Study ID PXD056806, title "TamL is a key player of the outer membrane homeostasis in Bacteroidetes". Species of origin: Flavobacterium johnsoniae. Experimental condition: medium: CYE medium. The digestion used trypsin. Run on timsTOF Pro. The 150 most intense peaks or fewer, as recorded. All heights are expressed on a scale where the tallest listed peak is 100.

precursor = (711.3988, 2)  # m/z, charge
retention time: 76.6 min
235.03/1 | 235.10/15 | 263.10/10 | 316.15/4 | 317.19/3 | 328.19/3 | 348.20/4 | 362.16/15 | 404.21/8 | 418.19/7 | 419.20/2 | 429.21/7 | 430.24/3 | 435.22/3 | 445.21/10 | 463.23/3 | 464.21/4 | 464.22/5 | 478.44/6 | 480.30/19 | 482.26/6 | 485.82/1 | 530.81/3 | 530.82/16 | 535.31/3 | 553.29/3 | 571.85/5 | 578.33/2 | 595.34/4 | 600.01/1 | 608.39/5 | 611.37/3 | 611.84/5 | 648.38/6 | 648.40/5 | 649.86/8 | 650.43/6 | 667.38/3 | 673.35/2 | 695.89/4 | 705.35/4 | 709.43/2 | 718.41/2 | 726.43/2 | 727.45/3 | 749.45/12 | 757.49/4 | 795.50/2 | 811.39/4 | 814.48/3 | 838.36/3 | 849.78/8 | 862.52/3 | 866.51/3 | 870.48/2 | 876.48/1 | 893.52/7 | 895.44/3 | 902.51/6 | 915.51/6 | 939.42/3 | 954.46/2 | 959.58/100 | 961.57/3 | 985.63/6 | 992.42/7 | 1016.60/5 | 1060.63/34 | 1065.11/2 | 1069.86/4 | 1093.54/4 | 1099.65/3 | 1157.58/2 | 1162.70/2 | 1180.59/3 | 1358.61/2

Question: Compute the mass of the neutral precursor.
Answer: 1420.783 Da, which is the difference m/z − 1.00728 multiplied by 2.

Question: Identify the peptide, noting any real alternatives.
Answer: DFVTPLTLSTLSK, probability 99%

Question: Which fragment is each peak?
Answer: 235.10: a2, 263.10: b2, 348.20: int(FVT), 362.16: b3, 445.21: b4-H2O, 480.30: y9(2+), 530.82: y10(2+), 535.31: y5, 648.40: y6, 673.35: b6, 749.45: y7, 862.52: y8, 959.58: y9, 1060.63: y10

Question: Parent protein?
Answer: Coenzyme A biosynthesis bifunctional protein CoaBC (coaBC, A0A1M5MB03), residues 46 to 58.

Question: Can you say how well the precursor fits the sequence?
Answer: We calculate m/z 711.3979, so the error is +1.2 ppm.

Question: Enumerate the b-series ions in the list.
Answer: b2, b3 and b6.